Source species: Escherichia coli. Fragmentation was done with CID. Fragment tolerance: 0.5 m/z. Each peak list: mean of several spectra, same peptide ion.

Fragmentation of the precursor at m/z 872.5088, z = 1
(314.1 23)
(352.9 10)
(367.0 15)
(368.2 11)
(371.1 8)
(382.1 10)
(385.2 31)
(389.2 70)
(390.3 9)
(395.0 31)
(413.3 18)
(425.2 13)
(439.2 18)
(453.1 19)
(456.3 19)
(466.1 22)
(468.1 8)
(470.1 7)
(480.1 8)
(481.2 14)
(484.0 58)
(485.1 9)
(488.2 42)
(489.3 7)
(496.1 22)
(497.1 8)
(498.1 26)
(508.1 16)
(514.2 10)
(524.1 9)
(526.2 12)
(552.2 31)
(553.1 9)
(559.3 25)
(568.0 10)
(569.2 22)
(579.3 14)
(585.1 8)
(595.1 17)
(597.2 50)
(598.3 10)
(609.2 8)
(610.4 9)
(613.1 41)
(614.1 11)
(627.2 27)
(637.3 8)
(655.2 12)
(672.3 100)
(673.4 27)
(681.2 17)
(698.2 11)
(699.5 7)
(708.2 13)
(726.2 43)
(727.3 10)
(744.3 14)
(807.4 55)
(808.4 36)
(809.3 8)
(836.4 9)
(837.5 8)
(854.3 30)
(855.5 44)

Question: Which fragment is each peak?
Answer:
  314.1 b_3
  367.0 b_4-H2O
  385.2 b_4
  389.2 y_3
  390.3 y_3 13C
  466.1 b_5-H2O
  484.0 b_5
  485.1 b_5 13C
  488.2 y_4
  489.3 y_4 13C
  559.3 y_5
  569.2 a_6
  579.3 b_6-H2O
  597.2 b_6
  598.3 b_6 13C
  672.3 y_6
  673.4 y_6 13C
  708.2 b_7-H2O
  726.2 b_7
  727.3 b_7 13C
  854.3 p-H2O

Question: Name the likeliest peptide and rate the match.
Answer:
- AELAVLEK (99%)

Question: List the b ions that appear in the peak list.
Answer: b3, b4, b5, b6 and b7.

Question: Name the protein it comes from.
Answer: Ribosome-binding ATPase YchF (ychF, P0ABU2), residues 160 to 167.

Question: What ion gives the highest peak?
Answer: At m/z 672.3: y_6, corresponding to the last 6 residues (LAVLEK), charge 1+.

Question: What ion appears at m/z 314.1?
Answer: That peak, m/z 314.1, is b_3: the first 3 residues (AEL), charge 1+.